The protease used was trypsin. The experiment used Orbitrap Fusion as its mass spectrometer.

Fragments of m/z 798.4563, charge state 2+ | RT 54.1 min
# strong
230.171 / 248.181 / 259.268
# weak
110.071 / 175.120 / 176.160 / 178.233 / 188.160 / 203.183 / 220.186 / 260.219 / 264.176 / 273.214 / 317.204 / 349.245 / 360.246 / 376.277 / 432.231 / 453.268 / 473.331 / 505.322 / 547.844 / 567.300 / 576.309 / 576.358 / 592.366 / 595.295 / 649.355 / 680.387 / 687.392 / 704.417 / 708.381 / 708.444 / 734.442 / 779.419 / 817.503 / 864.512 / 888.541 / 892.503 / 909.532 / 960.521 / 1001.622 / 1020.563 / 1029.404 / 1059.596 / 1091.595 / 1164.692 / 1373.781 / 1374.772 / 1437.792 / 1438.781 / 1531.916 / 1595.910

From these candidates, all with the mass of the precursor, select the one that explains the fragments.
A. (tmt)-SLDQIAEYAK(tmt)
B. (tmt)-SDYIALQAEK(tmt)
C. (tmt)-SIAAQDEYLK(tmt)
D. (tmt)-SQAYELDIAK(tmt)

B = (tmt)-SDYIALQAEK(tmt).

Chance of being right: 99%
Peak identities: 230.171 is cleaved tag, 317.204 is b1, 376.277 is y1, 432.231 is b2, 505.322 is y2, 567.300 is a3, 576.358 is y3, 595.295 is b3, 680.387 is a4, 687.392 is y4-NH3, 704.417 is y4, 708.381 is b4, 779.419 is b5, 817.503 is y5, 864.512 is a6, 888.541 is y6, 892.503 is b6, 1001.622 is y7, 1020.563 is b7, 1091.595 is b8, 1164.692 is y8, 1595.910 is precursor